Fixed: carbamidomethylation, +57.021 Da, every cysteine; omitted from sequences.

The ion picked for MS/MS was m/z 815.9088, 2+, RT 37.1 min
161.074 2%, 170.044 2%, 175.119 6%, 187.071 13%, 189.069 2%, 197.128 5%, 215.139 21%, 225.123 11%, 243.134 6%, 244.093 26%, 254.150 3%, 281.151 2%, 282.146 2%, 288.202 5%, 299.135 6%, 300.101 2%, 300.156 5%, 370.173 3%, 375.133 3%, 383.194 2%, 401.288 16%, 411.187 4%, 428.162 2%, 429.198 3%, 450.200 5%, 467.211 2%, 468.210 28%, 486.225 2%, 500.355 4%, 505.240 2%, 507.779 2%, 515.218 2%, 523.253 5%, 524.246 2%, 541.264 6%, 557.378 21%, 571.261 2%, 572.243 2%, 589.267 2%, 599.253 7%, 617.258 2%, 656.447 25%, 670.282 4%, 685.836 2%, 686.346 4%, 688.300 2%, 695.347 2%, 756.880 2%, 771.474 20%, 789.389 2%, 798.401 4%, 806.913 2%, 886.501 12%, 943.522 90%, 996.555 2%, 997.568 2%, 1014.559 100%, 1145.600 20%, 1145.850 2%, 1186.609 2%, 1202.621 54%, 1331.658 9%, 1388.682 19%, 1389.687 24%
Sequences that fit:
  ELGEGMAGDN[Deamidated]VGVLLR - 0.99
Modified residues: deamidation on N10; Elemental formula: C68H115N19O25S; Share of listed intensity explained: 88%; Bond coverage: 14 of 15; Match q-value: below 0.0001; Protein: Elongation factor Tu (tuf, A0A0D8FWX0); Protein positions: 266-281; Protein's organism: Ferrimicrobium acidiphilum; Measured neutral mass: 1629.803 Da
Annotation: GM-CO internal 161.07, y1+ 175.12, GE internal 187.07, GM internal 189.07, a2+ 215.14, b2-H2O+ 225.12, b2+ 243.13, GEG internal 244.09, b3-H2O+ 282.15, y2+ 288.20, b3+ 300.16, GEGM internal 375.13, y3+ 401.29, b4-H2O+ 411.19, b4+ 429.20, b5-H2O+ 468.21, b5+ 486.23, y4+ 500.36, y10++ 507.78, y5+ 557.38, a6+ 589.27, b6-H2O+ 599.25, b6+ 617.26, y6+ 656.45, b7-H2O+ 670.28, y14-H2O++ 685.84, b7+ 688.30, y7+ 771.47, y8+ 886.50, y9+ 943.52, y10-H2O+ 996.56, y10+ 1014.56, y11+ 1145.60, y12+ 1202.62, y13+ 1331.66, y14+ 1388.68, y14+ iso1 1389.69

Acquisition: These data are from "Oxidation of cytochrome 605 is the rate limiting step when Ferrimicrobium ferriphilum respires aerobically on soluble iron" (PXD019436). The sample analysed here came from Ferrimicrobium acidiphilum DSM 19497. Experimental condition: strain: DSM 19497; material: cells. Peptides were produced with trypsin as the protease. How were the spectra acquired? On Orbitrap Fusion, using HCD.